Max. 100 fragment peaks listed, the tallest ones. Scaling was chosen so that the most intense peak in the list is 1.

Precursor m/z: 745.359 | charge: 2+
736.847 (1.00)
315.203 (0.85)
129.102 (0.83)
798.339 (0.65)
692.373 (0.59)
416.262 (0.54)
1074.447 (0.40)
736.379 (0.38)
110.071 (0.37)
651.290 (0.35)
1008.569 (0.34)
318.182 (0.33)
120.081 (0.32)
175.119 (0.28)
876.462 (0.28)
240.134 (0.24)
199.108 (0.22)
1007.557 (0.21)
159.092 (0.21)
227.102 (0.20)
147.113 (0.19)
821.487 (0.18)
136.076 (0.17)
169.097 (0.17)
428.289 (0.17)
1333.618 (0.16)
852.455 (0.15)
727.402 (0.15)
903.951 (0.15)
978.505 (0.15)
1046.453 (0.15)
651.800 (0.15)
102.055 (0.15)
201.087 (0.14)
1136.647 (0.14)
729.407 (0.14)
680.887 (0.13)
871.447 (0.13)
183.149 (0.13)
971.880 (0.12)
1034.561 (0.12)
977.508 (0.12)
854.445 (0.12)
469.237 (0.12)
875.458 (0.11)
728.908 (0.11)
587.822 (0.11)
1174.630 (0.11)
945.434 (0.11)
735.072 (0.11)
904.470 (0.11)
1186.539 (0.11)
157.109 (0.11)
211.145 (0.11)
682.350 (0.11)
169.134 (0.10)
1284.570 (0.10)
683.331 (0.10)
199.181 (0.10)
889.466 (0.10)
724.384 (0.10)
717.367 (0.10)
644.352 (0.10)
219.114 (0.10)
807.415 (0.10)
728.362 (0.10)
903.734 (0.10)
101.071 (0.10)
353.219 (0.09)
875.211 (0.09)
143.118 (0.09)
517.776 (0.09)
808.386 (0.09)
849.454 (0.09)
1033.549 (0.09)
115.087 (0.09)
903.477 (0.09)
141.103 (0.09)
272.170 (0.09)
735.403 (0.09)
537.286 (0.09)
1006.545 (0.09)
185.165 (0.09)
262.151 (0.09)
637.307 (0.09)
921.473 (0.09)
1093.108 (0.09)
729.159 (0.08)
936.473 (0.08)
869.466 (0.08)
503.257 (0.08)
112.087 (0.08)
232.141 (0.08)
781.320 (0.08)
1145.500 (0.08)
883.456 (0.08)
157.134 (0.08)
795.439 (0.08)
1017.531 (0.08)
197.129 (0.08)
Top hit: RFSYEDFEARLG (0.99)
Modifications: none; Molecular formula: C67H96N18O21; Calculated monoisotopic mass: 1488.6997 Da; Bonds covered: 7 of 11; From protein: Carboxynorspermidine/carboxyspermidine decarboxylase (Amuc_1657, B2UM32)
Ions assigned: y4 416.262; y6 692.373; y7 807.415; y10 1186.539; y11 1333.618; b6 798.339; b8 1074.447; b9 1145.500; b10^2 651.290; b6-NH3 781.320; b10-NH3 1284.570; a8 1046.453; p-NH3^2 736.847; immonium E 102.055; immonium R-NH3 112.087; immonium F 120.081; immonium Y 136.076

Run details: Material from Akkermansia muciniphila ATCC BAA-835 was analysed. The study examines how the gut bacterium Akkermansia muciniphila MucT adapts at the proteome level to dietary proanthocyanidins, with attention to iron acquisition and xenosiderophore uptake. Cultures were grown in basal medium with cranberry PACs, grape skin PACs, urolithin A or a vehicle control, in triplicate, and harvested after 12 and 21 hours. Experimental condition: strain: MucT (ATCC BAA-835); material: cells; medium: basal medium; treatment: vehicle control; time: 21 h. Proteins were digested with trypsin. Instrument and fragmentation method: Orbitrap Exploris 480, HCD.